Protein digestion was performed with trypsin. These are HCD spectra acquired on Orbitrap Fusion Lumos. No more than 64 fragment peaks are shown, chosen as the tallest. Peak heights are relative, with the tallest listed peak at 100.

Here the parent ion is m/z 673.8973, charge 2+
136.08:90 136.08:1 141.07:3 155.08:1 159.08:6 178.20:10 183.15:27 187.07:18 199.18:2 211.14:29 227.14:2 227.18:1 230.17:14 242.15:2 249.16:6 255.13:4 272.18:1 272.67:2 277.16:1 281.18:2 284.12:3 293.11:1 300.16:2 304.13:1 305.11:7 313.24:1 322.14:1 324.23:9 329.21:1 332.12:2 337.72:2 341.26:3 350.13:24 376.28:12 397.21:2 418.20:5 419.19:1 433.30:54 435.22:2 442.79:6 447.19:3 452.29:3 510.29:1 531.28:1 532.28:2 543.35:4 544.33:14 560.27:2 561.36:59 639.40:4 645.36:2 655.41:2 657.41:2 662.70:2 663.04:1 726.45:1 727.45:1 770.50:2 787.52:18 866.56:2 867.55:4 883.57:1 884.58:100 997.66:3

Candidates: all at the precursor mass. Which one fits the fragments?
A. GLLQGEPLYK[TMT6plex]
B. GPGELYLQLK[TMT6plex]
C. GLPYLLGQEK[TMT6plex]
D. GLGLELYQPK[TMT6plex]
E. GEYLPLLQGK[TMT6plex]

The answer is GEYLPLLQGK[TMT6plex], option E. b and y ions that find a matching peak: 1 for A, 2 for B, 1 for C, 1 for D and 10 for E.

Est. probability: 99%
Explained peaks:
136.08,imm(Y)
159.08,a2
183.15,internal LP-CO
187.07,b2
199.18,internal LL-CO
211.14,internal LP
227.18,internal LL
230.17,whole tag
242.15,internal LQ
249.16,internal YL-CO
277.16,internal YL
293.11,internal EY
322.14,a3
324.23,internal LPL
332.12,b3-H2O
350.13,b3
376.28,y1
433.30,y2
442.79,y6 2+
452.29,internal PLLQ
532.28,a5
543.35,y3-H2O
544.33,y3-NH3
560.27,b5
561.36,y3
657.41,y4-NH3
770.50,y5-NH3
787.52,y5
867.55,y6-NH3
884.58,y6
997.66,y7